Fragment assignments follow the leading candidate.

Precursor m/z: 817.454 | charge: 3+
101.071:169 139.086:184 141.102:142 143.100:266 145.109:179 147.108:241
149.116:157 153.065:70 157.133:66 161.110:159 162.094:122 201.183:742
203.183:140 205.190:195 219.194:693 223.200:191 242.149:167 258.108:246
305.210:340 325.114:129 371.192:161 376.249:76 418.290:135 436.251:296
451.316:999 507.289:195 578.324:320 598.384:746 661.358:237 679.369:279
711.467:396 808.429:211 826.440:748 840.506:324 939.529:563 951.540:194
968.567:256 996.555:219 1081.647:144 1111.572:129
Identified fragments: y1 451.32, y2 598.38, y3 711.47, y4 840.51, y5 968.57, y6 1081.65, b1 436.25, b2 507.29, b3 578.32, b4 679.37, b5 826.44, b6 939.53, y5-NH3 951.54, b4-H2O 661.36, b5-H2O 808.43, int. IQ 242.15, int. QE 258.11, int. IQE 371.19, Imm-Q 101.07, intact tag 305.21
Suggested sequence: (itraq8)-MAATFIGNSTAIQELFK(itraq8) - near certain, 99%
Modifications: an iTRAQ 8-plex tag on the N-terminus and an iTRAQ 8-plex tag on K17
Molecular formula: C97[13C]14H180N26[15N]2O31S
Calculated mass: 2449.3500 Da
Matched intensity: 62%
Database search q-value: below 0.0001
Precursor neutral mass: 2449.340 Da
Order taken from the database: G7-A11

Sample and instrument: The biological source of the sample is Acanthochromis polyacanthus. Conditions of this sample: material: whole brain; time: juvenile, 5 weeks old; extract: protein, tryptic peptides, SCX fractionated; mixed channels: control and elevated CO2 (short-term, long-term, inter-generational) for sensitive and tolerant parental phenotypes. Cleavage enzyme: trypsin. Source instrument: Q Exactive HF.